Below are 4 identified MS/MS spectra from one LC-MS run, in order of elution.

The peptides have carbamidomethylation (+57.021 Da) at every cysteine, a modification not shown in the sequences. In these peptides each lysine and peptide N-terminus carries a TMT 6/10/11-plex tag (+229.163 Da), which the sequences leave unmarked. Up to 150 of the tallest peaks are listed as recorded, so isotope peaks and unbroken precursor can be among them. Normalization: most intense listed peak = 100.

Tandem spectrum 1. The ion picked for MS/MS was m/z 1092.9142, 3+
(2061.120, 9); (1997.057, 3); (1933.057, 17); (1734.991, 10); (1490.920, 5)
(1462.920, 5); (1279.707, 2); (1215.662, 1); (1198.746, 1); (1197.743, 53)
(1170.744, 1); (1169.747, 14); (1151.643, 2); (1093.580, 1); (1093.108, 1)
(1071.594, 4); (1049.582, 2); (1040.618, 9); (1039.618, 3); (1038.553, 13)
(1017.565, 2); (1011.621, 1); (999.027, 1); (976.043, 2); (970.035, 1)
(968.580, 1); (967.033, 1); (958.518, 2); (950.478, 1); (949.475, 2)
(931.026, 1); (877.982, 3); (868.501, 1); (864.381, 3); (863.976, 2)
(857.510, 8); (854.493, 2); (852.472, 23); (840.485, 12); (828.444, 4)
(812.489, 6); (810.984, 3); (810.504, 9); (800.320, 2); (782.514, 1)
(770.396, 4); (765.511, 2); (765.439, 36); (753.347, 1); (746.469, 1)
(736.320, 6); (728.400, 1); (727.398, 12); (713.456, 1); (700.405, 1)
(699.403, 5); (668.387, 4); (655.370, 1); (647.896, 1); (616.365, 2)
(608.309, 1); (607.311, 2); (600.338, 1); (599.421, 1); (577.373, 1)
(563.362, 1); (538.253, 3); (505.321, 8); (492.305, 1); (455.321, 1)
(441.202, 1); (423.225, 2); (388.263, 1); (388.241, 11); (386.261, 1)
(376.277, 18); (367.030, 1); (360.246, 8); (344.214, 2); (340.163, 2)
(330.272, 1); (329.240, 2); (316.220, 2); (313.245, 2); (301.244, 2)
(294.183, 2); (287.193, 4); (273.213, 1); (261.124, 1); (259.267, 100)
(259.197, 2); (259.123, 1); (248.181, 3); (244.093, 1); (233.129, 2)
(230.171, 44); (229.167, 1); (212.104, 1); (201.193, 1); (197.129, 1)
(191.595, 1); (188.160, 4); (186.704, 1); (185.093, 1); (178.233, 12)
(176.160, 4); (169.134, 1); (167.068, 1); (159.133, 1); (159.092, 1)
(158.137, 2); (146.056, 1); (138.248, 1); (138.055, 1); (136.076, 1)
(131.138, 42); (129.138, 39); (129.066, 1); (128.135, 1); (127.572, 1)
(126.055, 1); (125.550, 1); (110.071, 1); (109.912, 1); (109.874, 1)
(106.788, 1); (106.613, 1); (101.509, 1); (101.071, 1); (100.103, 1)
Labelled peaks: 1197.743 [b7]; 230.171 [intact tag]; 131.138 [tag reporter]; 129.138 [tag reporter]; 765.439 [y4]; 852.472 [y5]; 376.277 [y1]; 1933.057 [b14-CH4SO]; 1169.747 [a7]; 1038.553 [y6]; 840.485 [b6]; 727.398 [b5]; 388.241 [b2]; 1734.991 [b12]; 810.504 [PNQLK internal]; 2061.120 [b15-CH4SO]; 360.246 [a2]; 505.321 [y2]; 812.489 [a6]; 1462.920 [a10]; 699.403 [a5]; 1490.920 [b10]; 287.193 [b1]; 668.387 [y3]; 1997.057 [b14]; 538.253 [PPVED internal]; 259.197 [a1]; 340.163 [PNQ internal]; 1151.643 [y7]; 294.183 [PPV internal]; 1279.707 [y8]; 423.225 [PPVE internal]; 713.456 [NQLK internal]; 159.092 [imm(W)]; 136.076 [imm(Y)]; 441.202 [PVED internal]; 647.896 [b8²⁺]; 1170.744 [a7 13C]; 728.400 [b5 13C]; 128.135 [tag reporter]; 101.071 [imm(Q)]; 1198.746 [b7 13C]; 700.405 [a5 13C]; 999.027 [b14²⁺]
Best match: GTPNQLKPPVEDM(+15.99)DQIWSPYEK via the M+1 peak, 0.99
Mods: oxidation on M13 | Elemental formula: C139[13C]12H234N31[15N]3O44S | Theoretical neutral mass: 3274.7153 Da | Cleavages seen: 16 of 21

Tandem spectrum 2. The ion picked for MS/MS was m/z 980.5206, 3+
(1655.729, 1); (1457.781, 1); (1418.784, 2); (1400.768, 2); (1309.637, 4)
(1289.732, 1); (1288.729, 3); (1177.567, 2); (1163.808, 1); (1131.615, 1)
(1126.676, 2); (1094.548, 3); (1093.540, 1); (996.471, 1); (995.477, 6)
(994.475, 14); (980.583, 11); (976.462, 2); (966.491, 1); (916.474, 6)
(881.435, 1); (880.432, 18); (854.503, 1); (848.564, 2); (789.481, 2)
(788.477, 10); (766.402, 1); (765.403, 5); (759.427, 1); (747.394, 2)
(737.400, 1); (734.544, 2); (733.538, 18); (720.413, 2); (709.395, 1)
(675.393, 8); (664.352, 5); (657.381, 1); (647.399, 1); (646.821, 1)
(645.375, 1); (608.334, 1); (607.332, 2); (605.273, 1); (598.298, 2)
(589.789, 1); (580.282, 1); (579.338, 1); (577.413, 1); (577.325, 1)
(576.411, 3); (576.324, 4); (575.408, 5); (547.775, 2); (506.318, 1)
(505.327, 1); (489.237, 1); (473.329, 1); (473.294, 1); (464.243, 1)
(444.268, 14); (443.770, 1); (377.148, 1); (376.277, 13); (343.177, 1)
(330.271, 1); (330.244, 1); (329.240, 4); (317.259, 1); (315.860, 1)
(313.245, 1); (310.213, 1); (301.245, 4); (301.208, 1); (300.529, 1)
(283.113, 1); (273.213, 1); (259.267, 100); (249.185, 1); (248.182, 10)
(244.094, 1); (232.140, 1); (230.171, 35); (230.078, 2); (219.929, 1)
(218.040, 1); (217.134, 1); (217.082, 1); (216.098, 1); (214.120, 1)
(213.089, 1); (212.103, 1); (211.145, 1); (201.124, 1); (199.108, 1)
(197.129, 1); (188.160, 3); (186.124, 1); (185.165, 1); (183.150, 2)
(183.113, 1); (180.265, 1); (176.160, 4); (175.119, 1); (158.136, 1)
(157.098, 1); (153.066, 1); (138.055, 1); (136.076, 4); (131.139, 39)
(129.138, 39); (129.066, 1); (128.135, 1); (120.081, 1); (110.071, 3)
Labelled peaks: 129.138 [tag reporter]; 131.139 [tag reporter]; 230.171 [intact tag]; 880.432 [b6]; 733.538 [y2]; 444.268 [b2]; 994.475 [b7]; 376.277 [y1]; 995.477 [b7 13C]; 664.352 [b4]; 765.403 [b5]; 136.076 [imm(Y)]; 329.240 [b1]; 301.245 [a1]; 1094.548 [b8 13C]; 1288.729 [y6]; 976.462 [b7-H2O]; 1177.567 [b9-NH3]; 734.544 [y2 13C]; 607.332 [b3]; 747.394 [b5-H2O]; 848.564 [y3]; 881.435 [b6 13C]; 579.338 [a3]; 1093.540 [b8]; 506.318 [y4²⁺]; 709.395 [y7²⁺]; 608.334 [b3 13C]; 128.135 [tag reporter]; 1289.732 [y6 13C]; 766.402 [b5 13C]; 330.244 [b1 13C]
Best match: VDYGTN(+0.98)NVTNLVEYNYDKK via the M+2 peak, 0.85; else VDYGTNN(+0.98)VTNLVEYNYDKK via the M+2 peak, 0.05
Mods: deamidation on N6 | Elemental formula: C123[13C]12H208N27[15N]3O42 | Theoretical neutral mass: 2936.5376 Da | Cleavages seen: 14 of 18

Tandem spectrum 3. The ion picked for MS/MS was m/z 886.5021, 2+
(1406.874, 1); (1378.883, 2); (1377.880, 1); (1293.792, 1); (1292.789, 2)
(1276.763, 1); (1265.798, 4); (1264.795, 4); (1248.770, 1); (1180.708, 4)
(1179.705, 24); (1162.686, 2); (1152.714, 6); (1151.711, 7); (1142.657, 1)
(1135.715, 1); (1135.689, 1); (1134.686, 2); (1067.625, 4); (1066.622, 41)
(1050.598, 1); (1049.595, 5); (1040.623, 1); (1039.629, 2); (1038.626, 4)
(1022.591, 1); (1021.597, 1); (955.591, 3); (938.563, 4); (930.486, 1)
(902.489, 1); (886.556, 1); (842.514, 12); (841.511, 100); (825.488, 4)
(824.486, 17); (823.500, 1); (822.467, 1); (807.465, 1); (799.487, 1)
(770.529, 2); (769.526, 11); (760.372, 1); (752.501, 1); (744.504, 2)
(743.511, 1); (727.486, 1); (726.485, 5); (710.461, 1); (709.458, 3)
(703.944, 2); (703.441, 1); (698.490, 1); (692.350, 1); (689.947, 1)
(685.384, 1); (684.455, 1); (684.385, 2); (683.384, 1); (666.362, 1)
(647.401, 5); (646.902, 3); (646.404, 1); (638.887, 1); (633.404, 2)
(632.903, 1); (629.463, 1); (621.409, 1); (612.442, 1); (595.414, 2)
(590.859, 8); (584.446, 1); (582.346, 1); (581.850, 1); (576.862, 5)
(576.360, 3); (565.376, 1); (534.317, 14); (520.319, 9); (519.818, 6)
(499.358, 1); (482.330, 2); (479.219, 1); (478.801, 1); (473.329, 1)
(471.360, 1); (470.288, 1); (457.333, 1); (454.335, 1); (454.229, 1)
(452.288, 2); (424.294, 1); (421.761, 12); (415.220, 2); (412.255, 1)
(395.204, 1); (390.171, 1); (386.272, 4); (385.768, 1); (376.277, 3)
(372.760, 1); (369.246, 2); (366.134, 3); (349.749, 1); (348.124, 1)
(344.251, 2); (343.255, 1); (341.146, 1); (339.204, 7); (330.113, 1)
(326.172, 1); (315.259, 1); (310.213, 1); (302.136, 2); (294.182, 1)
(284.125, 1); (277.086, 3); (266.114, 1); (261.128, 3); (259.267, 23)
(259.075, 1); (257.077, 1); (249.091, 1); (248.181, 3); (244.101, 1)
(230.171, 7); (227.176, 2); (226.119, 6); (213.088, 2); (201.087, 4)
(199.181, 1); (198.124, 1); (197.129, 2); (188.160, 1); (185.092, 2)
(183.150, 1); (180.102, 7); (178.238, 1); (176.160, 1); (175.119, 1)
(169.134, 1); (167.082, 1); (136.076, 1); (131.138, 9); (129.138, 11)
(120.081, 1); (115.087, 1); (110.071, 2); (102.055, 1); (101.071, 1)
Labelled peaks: 841.511 [b5]; 1066.622 [b7]; 1179.705 [b8]; 824.486 [b5-NH3]; 842.514 [b5 13C]; 129.138 [tag reporter]; 131.138 [tag reporter]; 1151.711 [a8]; 339.204 [PQL internal]; 230.171 [intact tag]; 226.119 [PQ internal]; 1152.714 [a8 13C]; 647.401 [b9²⁺ 13C]; 726.485 [b4]; 1049.595 [b7-NH3]; 938.563 [b6]; 1264.795 [a9]; 1180.708 [b8 13C]; 825.488 [b5-NH3 13C]; 1067.625 [b7 13C]; 1265.798 [a9 13C]; 1038.626 [a7]; 386.272 [b1]; 201.087 [y2-H2O]; 646.902 [b9²⁺]; 709.458 [b4-NH3]; 277.086 [M(+15.99)E internal]; 366.134 [y3]; 261.128 [LM(+15.99) internal]; 452.288 [PQLI internal]; 595.414 [b3-NH3]; 482.330 [b2-NH3]; 302.136 [y3-CH4SO]; 185.092 [DP-CO internal]; 1162.686 [b8-NH3]; 1292.789 [b9]; 703.944 [b10²⁺ 13C]; 213.088 [DP internal]; 227.176 [LL internal]; 415.220 [y4-CH4SO]; 1039.629 [a7 13C]; 199.181 [LL-CO internal]; 259.075 [M(+15.99)E-H2O internal]; 249.091 [M(+15.99)E-CO internal]; 727.486 [b4 13C]; 1293.792 [b9 13C]; 612.442 [b3]; 823.500 [b5-H2O]; 390.171 [LM(+15.99)E internal]; 1050.598 [b7-NH3 13C]; 584.446 [a3]; 710.461 [b4-NH3 13C]; 499.358 [b2]; 102.055 [imm(E)]; 198.124 [PQ-CO internal]; 348.124 [y3-H2O]; 698.490 [a4]; 479.219 [y4]; 101.071 [imm(Q)]; 341.146 [DPQ internal]; 565.376 [PQLIL internal]; 471.360 [a2]; 581.850 [b8-NH3²⁺]; 454.229 [DPQL internal]; 703.441 [b10²⁺]
Best match: RLLNDPQLILM(+15.99)EA via the M+1 peak, 0.99
Mods: oxidation on M11 | Elemental formula: C75[13C]4H136N19[15N]O23S | Theoretical neutral mass: 1769.9912 Da | Cleavages seen: 10 of 12

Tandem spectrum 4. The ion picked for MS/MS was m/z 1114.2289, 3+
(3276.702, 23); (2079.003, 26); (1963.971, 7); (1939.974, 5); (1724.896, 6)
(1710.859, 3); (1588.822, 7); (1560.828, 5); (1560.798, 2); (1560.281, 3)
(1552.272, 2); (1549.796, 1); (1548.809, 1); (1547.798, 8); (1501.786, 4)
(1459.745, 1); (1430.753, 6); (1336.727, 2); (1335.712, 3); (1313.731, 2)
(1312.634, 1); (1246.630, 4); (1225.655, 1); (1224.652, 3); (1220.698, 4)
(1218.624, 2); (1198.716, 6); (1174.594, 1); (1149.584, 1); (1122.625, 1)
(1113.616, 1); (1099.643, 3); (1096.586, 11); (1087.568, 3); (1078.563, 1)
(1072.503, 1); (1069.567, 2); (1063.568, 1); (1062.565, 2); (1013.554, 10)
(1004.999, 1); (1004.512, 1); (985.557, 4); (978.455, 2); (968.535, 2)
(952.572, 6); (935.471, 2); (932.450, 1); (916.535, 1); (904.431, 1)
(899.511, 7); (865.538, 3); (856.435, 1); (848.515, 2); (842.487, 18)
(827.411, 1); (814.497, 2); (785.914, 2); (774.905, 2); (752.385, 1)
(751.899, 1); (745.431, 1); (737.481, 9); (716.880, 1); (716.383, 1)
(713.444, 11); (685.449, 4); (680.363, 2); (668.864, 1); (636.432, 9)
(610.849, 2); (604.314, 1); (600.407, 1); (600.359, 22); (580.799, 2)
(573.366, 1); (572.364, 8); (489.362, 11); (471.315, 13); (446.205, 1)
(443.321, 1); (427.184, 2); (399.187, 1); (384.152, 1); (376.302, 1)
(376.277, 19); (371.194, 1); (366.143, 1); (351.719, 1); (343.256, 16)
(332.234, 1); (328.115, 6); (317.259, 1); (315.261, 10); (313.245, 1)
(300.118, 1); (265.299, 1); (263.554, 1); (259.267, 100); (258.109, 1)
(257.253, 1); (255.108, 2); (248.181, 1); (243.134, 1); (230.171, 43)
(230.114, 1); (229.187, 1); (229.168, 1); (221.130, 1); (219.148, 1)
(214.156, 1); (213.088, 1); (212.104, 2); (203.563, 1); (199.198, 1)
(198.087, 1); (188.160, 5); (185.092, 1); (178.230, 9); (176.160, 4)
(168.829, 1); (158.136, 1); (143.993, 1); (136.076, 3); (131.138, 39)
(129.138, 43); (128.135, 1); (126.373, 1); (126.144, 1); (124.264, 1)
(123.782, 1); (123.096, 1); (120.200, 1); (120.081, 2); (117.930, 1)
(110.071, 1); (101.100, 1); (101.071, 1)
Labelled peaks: 129.138 [tag reporter]; 230.171 [intact tag]; 131.138 [tag reporter]; 2079.003 [b17-CH4SO]; 600.359 [b3]; 376.277 [y1]; 842.487 [b5]; 343.256 [b1]; 471.315 [b2]; 713.444 [b4]; 489.362 [y2]; 1096.586 [b8-CH4SO]; 1013.554 [b7]; 315.261 [a1]; 636.432 [y3]; 737.481 [y4]; 1547.798 [y11]; 572.364 [a3]; 899.511 [b6]; 952.572 [y6]; 1198.716 [y8]; 1939.974 [y15]; 685.449 [a4]; 985.557 [a7]; 1224.652 [b9-CH4SO]; 136.076 [imm(Y)]; 1710.859 [y12]; 1099.643 [y7]; 1335.712 [y9]; 865.538 [y5]; 814.497 [a5]; 212.104 [AAS-H2O internal]; 1336.727 [y9 13C]; 848.515 [y5-NH3]; 120.081 [imm(F)]; 101.071 [imm(Q)]; 443.321 [a2]; 230.114 [AAS internal]; 371.194 [QEL internal]; 384.152 [D(+21.98)VF internal]; 128.135 [tag reporter]; 1225.655 [b9-CH4SO 13C]; 1548.809 [y11 13C]; 573.366 [a3 13C]
Best match: LQELEGNM(+15.99)QIAASYPDDVFSQTFLK, carrying a sodium ion in place of a proton (+21.982 Da) at an undetermined site, 0.90

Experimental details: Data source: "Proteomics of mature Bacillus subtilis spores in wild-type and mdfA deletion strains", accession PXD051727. The sample is from Bacillus subtilis PY79. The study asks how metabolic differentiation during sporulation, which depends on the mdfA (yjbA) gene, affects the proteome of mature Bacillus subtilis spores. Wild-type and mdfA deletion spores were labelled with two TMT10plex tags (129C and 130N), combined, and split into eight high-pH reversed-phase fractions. Recorded for this sample: strain: PY79; material: mature spores; extract: high pH reversed-phase peptide fraction; fraction: 4. Protease used: trypsin. MS/MS acquired on Orbitrap Fusion.